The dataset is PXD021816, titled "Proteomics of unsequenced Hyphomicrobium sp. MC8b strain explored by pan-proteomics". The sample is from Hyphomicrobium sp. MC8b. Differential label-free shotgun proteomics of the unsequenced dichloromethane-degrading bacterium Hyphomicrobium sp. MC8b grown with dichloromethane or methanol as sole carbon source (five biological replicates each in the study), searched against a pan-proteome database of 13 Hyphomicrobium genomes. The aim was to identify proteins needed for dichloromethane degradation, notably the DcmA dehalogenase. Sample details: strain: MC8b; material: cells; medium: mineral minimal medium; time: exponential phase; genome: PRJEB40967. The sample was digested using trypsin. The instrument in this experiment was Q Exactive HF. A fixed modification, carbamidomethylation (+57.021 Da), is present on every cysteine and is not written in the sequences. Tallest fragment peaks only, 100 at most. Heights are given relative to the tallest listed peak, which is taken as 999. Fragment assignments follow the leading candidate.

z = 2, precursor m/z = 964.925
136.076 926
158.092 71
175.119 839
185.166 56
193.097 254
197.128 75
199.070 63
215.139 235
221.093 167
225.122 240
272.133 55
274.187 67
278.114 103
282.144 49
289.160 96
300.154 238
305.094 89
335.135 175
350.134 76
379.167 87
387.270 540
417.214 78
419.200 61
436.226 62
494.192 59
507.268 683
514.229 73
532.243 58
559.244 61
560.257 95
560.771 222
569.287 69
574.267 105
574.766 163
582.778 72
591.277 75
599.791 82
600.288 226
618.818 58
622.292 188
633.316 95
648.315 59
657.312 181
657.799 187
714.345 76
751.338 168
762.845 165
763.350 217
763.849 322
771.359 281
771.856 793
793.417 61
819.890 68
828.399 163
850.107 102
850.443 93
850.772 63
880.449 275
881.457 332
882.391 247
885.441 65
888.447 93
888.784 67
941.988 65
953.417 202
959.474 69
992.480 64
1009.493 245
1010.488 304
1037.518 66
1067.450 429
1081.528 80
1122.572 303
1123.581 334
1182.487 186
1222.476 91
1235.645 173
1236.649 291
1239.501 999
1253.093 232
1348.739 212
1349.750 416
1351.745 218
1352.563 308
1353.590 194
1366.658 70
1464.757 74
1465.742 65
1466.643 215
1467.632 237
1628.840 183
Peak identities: 136.076 [imm(Y)], 158.092 [y1-NH3], 175.119 [y1], 215.139 [a2], 225.122 [b2-H2O], 272.133 [y2-NH3], 282.144 [b3-H2O], 289.160 [y2], 300.154 [b3], 335.135 [GYN internal], 419.200 [y3-NH3], 436.226 [y3], 507.268 [y4], 559.244 [b5-H2O], 622.292 [y5], 751.338 [y6], 882.391 [y7], 953.417 [y8], 1067.450 [y9], 1182.487 [y10], 1222.476 [y11-NH3], 1239.501 [y11], 1466.643 [y13]
Shortlist:
  ELGYNLGDNAMEDAFNR - 99%
Matched intensity: 37%
Bond coverage: 13 of 16
Protein: 2-isopropylmalate synthase (leuA, N0B7V7)
Observed mass: 1927.835 Da
Residues the ladder does not order: E1-G3, N5-L6